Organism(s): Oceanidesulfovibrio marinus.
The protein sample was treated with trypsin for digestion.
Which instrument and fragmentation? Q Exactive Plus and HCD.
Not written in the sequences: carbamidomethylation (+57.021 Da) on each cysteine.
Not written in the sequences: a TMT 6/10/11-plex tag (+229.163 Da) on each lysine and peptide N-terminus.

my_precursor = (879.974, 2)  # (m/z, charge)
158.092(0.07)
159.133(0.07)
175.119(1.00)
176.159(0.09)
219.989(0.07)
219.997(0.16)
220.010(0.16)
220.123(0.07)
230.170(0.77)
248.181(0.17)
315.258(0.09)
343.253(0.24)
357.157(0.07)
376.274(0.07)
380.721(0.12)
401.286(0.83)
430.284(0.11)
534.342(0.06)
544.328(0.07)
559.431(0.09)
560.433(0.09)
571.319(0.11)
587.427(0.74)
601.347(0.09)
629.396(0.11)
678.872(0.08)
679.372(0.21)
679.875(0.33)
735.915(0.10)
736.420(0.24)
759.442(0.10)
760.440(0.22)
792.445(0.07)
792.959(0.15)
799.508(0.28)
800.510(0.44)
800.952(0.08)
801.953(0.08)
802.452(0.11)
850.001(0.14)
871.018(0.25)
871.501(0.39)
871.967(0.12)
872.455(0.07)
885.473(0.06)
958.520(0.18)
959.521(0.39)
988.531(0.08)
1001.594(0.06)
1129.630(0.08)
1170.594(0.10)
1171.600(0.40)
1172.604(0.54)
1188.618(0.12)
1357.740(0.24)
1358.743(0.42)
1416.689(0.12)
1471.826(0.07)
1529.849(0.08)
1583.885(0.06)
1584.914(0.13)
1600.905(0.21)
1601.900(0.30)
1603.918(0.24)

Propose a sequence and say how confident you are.
LSNGLCSLNPAVER [99%]

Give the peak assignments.
158.092 [y1-NH3]; 175.119 [y1]; 230.170 [tag ion]; 315.258 [a1]; 343.253 [b1]; 430.284 [b2]; 544.328 [b3]; 571.319 [y5]; 601.347 [b4]; 885.473 [y8]; 1171.600 [b9-NH3]; 1172.604 [b9-NH3 M+1]; 1188.618 [b9]; 1416.689 [y13]

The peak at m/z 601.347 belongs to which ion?
m/z 601.347 is b4: the first 4 residues (LSNG), charge 1+.

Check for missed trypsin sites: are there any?
There are none.

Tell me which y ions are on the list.
y1, y5, y8 and y13.

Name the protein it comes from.
Ribonuclease R (rnr, A0ABX6N9Z5), residues 334 to 347.